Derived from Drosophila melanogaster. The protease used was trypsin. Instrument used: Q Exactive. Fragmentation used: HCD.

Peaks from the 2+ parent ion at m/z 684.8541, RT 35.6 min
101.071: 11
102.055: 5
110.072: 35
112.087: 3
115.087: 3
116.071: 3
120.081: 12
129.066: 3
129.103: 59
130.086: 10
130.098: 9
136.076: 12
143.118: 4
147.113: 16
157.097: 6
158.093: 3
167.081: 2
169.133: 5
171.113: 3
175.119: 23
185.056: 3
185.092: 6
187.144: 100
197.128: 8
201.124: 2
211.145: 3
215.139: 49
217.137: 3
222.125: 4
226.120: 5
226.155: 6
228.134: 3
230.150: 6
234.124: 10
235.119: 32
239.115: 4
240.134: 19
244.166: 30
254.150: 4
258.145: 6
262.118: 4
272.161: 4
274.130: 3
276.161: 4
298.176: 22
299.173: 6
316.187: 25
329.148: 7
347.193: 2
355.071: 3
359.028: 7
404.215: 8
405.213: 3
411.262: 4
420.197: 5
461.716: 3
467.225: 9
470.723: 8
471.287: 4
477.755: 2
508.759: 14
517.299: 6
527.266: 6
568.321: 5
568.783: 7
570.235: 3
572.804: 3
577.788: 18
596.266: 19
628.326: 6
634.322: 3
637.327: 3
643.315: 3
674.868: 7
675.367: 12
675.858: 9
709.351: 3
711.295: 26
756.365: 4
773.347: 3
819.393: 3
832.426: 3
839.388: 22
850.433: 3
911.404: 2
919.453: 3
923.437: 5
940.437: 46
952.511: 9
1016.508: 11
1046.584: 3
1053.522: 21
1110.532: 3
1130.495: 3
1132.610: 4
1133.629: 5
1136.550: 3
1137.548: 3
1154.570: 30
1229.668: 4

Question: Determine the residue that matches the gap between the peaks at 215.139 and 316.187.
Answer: The separation is 101.048, consistent with threonine (T) at residue mass 101.048.

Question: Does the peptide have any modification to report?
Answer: Negative.

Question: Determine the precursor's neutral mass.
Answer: Computed: 1367.694 Da. Method: (m/z − 1.00728) × 2.

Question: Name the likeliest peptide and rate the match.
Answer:
* TLTLTKDEYER [99%]

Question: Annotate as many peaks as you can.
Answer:
187.144: a2+
215.139: b2+
940.437: y7+
1154.570: y9+
711.295: y5+
316.187: b3+
175.119: y1+
298.176: b3-H2O+
839.388: y6+
1053.522: y8+
596.266: y4+
577.788: y9++
136.076: imm. Y
467.225: y3+
197.128: b2-H2O+
470.723: y7++
568.783: y9-H2O++
230.150: int TK
527.266: y8++
102.055: imm. E
420.197: y6++
411.262: b4-H2O+
1137.548: y9-NH3+
158.093: y1-NH3+
1136.550: y9-H2O+
112.087: imm. R-NH3
461.716: y7-H2O++